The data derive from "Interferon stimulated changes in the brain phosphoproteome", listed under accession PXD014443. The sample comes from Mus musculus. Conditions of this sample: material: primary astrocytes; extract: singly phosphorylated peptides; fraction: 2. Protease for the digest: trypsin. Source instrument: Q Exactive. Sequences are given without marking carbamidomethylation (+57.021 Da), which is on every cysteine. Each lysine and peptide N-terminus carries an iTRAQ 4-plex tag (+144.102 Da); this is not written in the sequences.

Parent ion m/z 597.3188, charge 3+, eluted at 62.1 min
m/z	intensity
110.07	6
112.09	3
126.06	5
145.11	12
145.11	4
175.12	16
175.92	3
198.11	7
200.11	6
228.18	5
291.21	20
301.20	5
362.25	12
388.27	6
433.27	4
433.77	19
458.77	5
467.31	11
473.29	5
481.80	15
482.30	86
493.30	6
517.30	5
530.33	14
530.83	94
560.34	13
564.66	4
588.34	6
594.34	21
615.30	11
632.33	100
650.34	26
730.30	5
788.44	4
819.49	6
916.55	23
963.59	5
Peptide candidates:
- RFS(+79.97)DPPKTMAK (confidence 0.99)
Modifications: phosphorylation on S3
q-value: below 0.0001
Observed mass: 1788.935 Da
What each peak is: 632.33 is b_4-H3PO4; 530.83 is y_7^2; 482.30 is y_6^2; 594.34 is y_4; 291.21 is y_1; 433.77 is y_5^2; 362.25 is y_2; 145.11 is tag ion; 467.31 is internal PPK; 588.34 is y_8^2; 493.30 is y_3; 517.30 is b_3-H3PO4; 963.59 is y_6; 473.29 is y_6-H2O^2; 730.30 is b_4; 564.66 is precursor-H3PO4^3; 112.09 is imm(R-NH3)